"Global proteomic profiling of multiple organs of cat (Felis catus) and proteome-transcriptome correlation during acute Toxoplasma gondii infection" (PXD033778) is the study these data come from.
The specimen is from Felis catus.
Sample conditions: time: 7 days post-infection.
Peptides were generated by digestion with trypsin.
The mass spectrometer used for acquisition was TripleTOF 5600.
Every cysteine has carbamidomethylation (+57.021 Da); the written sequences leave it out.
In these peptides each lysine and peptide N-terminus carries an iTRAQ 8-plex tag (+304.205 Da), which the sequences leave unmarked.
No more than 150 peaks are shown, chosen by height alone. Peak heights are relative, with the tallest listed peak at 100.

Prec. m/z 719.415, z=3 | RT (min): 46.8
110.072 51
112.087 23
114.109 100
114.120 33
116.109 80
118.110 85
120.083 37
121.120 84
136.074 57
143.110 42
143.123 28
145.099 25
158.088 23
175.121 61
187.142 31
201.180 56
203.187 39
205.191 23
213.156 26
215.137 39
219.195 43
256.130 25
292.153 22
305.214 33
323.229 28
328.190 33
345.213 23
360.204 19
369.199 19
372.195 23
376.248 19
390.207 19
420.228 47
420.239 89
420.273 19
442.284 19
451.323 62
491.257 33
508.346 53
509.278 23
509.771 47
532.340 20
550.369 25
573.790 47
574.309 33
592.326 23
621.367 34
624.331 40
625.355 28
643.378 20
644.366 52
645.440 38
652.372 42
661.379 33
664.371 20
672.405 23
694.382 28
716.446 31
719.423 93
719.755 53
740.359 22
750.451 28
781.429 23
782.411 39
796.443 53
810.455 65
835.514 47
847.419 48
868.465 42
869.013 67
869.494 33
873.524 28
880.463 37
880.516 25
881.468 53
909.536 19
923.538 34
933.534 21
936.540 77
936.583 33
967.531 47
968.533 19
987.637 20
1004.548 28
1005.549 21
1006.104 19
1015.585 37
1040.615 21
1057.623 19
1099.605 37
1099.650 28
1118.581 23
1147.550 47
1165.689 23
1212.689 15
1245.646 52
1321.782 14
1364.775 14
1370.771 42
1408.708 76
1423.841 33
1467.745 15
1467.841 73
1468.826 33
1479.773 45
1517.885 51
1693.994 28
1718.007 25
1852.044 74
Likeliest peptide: DLRPGTLYTLTLYGLR (0.99)
Modifications: only the fixed ones
Molecular formula: C92[13C]7H162N25[15N]O27
Calculated monoisotopic mass: 2155.2308 Da
Share of listed intensity explained: 34%
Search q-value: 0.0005
From protein: Tenascin XB (TNXB, A0ABI7YZP1)
Location: 3579-3594
Precursor neutral mass: 2155.223 Da
Order not fixed by the main ion series: L2-R3, G5-T6, L10-T11, L12-L15
Ions assigned: 175.12 y1 | 621.37 y5 | 835.51 y7 | 936.54 y8 | 1099.61 y9 | 1212.69 y10 | 1370.77 y12 | 1467.84 y13 | 869.01 y15++ | 420.24 b1 | 345.21 b3++ | 1057.62 b7 | 661.38 b9++ | 491.26 y4-NH3 | 672.41 b3-NH3 | 1040.62 b7-NH3 | 652.37 b9-H2O++ | 1517.89 b11-H2O | 1852.04 b14-NH3 | 256.13 int(PGT) | 112.09 imm. R-NH3 | 136.07 imm. Y | 305.21 whole tag | 114.11 tag reporter | 114.12 tag reporter | 116.11 tag reporter | 118.11 tag reporter | 121.12 tag reporter